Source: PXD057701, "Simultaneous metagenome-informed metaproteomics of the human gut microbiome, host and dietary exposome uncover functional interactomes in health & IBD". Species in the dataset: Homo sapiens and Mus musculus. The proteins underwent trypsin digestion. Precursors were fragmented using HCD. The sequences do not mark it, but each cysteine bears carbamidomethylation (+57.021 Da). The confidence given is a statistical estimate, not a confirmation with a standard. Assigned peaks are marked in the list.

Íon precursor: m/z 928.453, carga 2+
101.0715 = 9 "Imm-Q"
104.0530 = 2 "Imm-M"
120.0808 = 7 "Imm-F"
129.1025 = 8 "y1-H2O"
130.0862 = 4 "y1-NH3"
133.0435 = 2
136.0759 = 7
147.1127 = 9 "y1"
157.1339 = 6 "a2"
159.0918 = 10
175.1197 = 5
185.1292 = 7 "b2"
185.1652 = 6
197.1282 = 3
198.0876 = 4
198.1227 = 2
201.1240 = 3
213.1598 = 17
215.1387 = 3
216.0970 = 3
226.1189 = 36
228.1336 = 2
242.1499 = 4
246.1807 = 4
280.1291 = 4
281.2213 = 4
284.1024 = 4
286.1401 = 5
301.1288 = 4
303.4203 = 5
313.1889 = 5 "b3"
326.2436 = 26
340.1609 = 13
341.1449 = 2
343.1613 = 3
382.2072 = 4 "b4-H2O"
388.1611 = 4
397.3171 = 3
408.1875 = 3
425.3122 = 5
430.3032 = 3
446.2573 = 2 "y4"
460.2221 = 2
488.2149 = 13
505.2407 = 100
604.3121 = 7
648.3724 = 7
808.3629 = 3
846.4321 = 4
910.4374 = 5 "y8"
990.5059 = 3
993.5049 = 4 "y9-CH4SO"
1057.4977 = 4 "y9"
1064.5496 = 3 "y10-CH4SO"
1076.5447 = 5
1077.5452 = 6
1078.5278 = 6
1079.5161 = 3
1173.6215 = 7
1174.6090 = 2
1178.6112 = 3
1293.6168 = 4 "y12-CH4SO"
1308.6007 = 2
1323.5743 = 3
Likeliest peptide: ALQSVDNAFGM[Oxidation]LM[Oxidation]EGLK (prob. 90%)
Formula: C79H130N20O27S2 | Calculated monoisotopic mass: 1854.8856 Da | Bond coverage: 6 of 16 | Source protein: Ectonucleotide pyrophosphatase/phosphodiesterase family member 3 (Enpp3, Q6DYE8) | Neutral mass: 1854.891 Da